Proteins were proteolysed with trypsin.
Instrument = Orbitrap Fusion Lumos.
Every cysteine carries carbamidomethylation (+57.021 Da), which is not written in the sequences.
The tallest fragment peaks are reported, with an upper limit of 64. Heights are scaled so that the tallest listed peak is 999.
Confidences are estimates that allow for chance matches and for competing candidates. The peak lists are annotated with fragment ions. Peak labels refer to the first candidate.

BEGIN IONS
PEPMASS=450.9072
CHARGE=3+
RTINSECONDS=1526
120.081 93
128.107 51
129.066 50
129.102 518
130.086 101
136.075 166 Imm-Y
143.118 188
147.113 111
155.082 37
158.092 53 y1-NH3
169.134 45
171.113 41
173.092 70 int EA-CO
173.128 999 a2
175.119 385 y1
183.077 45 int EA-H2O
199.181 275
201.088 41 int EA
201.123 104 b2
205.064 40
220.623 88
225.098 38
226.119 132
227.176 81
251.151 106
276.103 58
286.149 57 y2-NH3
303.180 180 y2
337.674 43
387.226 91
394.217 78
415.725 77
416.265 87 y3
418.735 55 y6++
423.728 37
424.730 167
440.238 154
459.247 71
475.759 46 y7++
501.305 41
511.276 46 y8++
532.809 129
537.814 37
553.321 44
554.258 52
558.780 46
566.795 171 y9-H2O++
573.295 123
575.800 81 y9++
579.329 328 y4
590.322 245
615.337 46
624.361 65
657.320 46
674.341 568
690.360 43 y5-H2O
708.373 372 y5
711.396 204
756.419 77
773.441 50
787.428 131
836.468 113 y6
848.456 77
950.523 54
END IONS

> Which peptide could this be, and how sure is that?
SIEANKEYLQR, 0.99

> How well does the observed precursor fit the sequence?
The theoretical m/z is 450.9053, which gives an error of +4.3 ppm.

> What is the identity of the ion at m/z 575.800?
For m/z 575.800, the assignment is y9++: the last 9 residues (EANKEYLQR), charge 2+.

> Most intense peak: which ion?
Assignment for m/z 173.128: a2, i.e. the first 2 residues (SI), charge 1+, minus CO.